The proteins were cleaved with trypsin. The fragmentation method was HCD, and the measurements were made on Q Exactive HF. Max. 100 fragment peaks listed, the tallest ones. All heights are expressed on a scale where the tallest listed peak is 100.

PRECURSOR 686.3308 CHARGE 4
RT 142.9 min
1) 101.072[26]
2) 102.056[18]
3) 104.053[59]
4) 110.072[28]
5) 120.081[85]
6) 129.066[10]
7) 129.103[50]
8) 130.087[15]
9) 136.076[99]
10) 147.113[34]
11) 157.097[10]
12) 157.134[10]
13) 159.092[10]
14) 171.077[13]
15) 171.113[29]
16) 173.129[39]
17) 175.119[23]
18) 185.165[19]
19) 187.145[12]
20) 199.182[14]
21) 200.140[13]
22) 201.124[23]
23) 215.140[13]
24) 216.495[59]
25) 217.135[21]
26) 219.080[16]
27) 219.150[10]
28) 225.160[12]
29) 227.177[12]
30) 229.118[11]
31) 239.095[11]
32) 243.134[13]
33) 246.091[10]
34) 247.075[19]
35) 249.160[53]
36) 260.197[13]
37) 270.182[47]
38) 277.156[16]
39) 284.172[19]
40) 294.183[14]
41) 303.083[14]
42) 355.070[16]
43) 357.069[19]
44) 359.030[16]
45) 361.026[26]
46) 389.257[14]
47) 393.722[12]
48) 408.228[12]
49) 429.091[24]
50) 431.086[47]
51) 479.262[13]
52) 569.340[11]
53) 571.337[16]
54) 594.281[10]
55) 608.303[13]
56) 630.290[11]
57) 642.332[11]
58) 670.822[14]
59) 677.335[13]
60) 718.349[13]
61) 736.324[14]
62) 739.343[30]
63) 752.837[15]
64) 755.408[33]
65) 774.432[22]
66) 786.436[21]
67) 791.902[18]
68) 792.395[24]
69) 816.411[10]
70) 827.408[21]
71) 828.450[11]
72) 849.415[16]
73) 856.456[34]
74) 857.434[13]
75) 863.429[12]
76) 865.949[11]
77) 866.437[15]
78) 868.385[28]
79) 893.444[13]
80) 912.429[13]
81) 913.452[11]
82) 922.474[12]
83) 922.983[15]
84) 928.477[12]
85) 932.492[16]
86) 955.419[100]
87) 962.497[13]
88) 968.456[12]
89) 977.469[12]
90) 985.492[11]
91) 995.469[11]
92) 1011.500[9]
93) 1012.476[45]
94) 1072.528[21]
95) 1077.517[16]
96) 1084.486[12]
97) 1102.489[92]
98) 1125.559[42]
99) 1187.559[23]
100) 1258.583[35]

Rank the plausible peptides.
YILDHGPSELLDMADSETGETALHK
Estimated confidence: secure

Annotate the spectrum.
102.056 immonium E, 104.053 immonium M, 110.072 immonium H, 129.103 y(1)-H2O, 130.087 y(1)-NH3, 136.076 immonium Y, 147.113 y(1), 249.160 a(2), 277.156 b(2), 284.172 y(2), 479.262 internal ILDH, 569.340 y(5), 594.281 y(11)^2, 642.332 b(5), 677.335 b(12)^2, 752.837 y(14)^2, 755.408 y(7), 856.456 y(8), 968.456 y(9)-NH3, 985.492 y(9), 1012.476 b(9), 1072.528 y(10), 1125.559 b(10), 1187.559 y(11), 1258.583 y(12)

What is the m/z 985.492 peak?
The peak at m/z 985.492 is assigned to y(9), which represents the last 9 residues (ETGETALHK), charge 1+.

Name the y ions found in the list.
y1, y2, y5, y7, y8, y9, y10, y11, y12 and y14.

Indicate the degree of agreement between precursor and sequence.
Using the theoretical m/z of 686.3286, one obtains an error of +3.2 ppm.